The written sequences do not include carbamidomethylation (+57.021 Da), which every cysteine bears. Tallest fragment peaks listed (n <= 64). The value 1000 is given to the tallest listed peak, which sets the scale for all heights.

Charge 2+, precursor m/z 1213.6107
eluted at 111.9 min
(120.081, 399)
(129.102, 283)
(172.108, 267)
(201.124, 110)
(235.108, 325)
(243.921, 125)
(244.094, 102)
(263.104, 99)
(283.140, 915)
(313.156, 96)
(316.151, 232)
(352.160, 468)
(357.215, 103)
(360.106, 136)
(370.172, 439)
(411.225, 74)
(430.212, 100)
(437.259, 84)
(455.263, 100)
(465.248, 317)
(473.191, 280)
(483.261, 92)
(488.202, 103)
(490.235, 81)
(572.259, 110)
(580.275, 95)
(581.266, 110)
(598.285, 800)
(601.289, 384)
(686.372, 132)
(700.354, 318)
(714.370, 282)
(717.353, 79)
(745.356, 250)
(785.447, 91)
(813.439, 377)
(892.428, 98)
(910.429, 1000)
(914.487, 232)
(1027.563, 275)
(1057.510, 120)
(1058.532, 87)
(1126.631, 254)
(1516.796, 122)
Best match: IKDEDIVTLVDQFPGQSIDFF
P(correct): 99%
Modifications: none; Molecular formula: C112H168N24O36; Precursor error: +0.6 ppm; Backbone bonds with an ion: 10 of 20; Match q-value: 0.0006; Measured neutral mass: 2425.207 Da; Residues whose order the peaks leave open: I1-D3, E4-D5, D11-Q12, P14-D19
Peak identities: 313.156 (y2 +FF) | 910.429 (y8) | 1057.510 (y9 +F) | 357.215 (b3 +IKD) | 601.289 (b5 +ED) | 714.370 (b6 +I) | 813.439 (b7 +V) | 914.487 (b8 +T) | 1027.563 (b9 +L) | 1126.631 (b10 +V) | 1516.796 (b13 +DQF) | 892.428 (y8-18) | 686.372 (a6) | 785.447 (a7) | 283.140 (PGQ internal) | 316.151 (SID internal) | 360.106 (DED internal) | 370.172 (PGQS internal) | 430.212 (QFPG internal) | 473.191 (DEDI internal) | 483.261 (PGQSI internal) | 488.202 (KDED internal) | 490.235 (VDQF internal) | 598.285 (PGQSID internal) | 120.081 (immonium F)

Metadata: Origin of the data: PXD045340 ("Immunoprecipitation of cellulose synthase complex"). The material is from Arabidopsis thaliana. Sample conditions: material: seedlings; genotype: expressing LTi6b-GFP; treatment: control bait LTi6b-GFP; time: 10 days old; extract: GFP-Trap immunoprecipitation, on-bead trypsin digest. The digest was prepared with trypsin. Tandem mass spectra were obtained on Q Exactive by means of HCD fragmentation.